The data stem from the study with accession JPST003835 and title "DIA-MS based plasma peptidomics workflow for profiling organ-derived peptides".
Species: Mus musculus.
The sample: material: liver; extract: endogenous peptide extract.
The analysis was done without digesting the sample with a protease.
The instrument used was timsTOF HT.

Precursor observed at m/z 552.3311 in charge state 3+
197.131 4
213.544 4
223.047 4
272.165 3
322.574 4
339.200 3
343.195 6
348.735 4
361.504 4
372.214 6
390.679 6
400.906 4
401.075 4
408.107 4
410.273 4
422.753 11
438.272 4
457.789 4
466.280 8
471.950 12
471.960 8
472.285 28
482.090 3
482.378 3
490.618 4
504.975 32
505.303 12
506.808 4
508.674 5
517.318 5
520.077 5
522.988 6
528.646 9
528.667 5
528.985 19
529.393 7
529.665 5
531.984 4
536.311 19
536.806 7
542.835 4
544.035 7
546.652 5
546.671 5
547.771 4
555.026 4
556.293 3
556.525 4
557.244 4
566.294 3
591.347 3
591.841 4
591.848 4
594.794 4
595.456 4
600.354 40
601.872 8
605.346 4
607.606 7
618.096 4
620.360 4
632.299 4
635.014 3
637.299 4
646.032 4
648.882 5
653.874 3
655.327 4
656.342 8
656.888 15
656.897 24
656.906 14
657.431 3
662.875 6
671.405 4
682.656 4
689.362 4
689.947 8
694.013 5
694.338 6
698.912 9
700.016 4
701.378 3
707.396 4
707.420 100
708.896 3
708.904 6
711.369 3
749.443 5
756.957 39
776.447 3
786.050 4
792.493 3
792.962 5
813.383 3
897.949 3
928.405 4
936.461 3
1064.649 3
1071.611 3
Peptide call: AAVTLKNLTGLNQRR (0.99)
Mods: none
Matched intensity: 43%
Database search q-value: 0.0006
From protein: Ubiquinone biosynthesis protein COQ9, mitochondrial (Coq9, Q8K1Z0)
Residues: 299-313
Protein's organism: Mus musculus
Residues whose order the peaks leave open: N7-T9, G10-Q13
Interpreted peaks: y(12)^2 707.420, y(10)^2 600.354, y(13)^2 756.957, y(13)^3 504.975, y(11)^2 656.897, y(9)^2 536.311, y(12)^3 471.950, y(12)-NH3^2 698.912, b(4) 343.195, b(13)^2 662.875, y(6)^2 372.214, p-NH3^3 546.652, y(10)-NH3^2 591.841, y(10)-H2O^2+i 591.848, b(5)-H2O 438.272, y(9) 1071.611, y(10)-H2O^2 591.347, b(13)-H2O^2 653.874, b(11)-H2O 1064.649, y(4)-NH3 556.293